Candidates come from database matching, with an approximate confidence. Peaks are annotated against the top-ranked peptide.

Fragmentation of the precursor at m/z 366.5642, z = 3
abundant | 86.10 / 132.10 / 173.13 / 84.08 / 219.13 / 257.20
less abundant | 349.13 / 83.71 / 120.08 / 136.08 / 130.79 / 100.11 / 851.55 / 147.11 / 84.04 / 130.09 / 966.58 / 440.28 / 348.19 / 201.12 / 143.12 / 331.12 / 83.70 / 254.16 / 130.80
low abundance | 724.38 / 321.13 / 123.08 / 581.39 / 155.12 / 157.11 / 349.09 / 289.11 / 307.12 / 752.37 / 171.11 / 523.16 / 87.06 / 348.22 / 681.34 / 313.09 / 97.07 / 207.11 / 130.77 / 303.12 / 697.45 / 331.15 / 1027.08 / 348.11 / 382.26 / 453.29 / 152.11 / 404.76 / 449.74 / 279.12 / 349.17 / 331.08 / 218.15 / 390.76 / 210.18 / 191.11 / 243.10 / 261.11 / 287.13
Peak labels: 132.10 (y1 +L); 219.13 (y2 +S); 254.16 (b2 +RP); 382.26 (b3 +K); 453.29 (b4 +A); 581.39 (b5 +K); 348.22 (b7++ +GG); 404.76 (b8++ +L); 440.28 (b9++ +A); 966.58 (b10 +S); 201.12 (y2-H2O); 143.12 (int(GL-CO)); 171.11 (int(GL)); 84.08 (imm(K-NH3)); 86.10 (imm(L/I))
Sequence: RPKAKGGLASL, 0.99
Mods: none
Chemical formula: C48H88N16O13
Monoisotopic mass: 1096.6717 Da
Precursor mass error: -0.8 ppm
Share of listed intensity explained: 47%
Bond coverage: 8 of 10
Residues the ladder does not order: R1-P2

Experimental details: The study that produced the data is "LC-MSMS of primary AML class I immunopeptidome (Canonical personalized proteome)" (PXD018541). This sample is of Homo sapiens origin. About 98 million thawed leukemic blasts were snap-frozen. MHC class I peptides were immunopurified and analysed by label-free LC-MS/MS on a Q Exactive HF, mostly in two technical replicates per sample. Conditions of this sample: material: leukemic blasts; clinical group: acute myeloid leukemia; extract: MHC class I peptides. Enzyme field: none; sample not digested. Mass spectrometer: Q Exactive HF.